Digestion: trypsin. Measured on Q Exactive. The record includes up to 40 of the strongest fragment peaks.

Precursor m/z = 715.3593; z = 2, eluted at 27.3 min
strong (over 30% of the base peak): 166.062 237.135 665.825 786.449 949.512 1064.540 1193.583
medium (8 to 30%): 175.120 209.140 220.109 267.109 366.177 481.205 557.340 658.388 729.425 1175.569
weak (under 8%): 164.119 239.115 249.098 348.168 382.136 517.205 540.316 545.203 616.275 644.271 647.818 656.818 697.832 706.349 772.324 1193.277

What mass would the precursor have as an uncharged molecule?
1428.704 Da, from (m/z − 1.00728) × 2.

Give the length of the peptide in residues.
It has 13 residues.

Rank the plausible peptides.
VHEDYGATPATIR (0.99)

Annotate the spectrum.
[(175.120, "y1"), (557.340, "y5"), (658.388, "y6"), (729.425, "y7"), (786.449, "y8"), (949.512, "y9"), (1064.540, "y10"), (1193.583, "y11"), (665.825, "y12^2"), (237.135, "b2"), (366.177, "b3"), (481.205, "b4"), (644.271, "b5"), (772.324, "b7"), (540.316, "y5-NH3"), (1175.569, "y11-H2O"), (656.818, "y12-H2O^2"), (348.168, "b3-H2O"), (209.140, "a2"), (616.275, "a5"), (706.349, "p-H2O^2"), (239.115, "internal HE-CO"), (249.098, "internal HE-H2O"), (267.109, "internal HE"), (382.136, "internal HED"), (545.203, "internal HEDY")]

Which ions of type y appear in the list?
y1, y5, y6, y7, y8, y9, y10, y11 and y12.

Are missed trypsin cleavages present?
The peptide contains none.

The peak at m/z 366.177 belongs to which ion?
m/z 366.177, ion b3, the first 3 residues (VHE), charge 1+.

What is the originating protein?
Urease subunit alpha 2 (ureC2, Q57CE8), residues 224 to 236.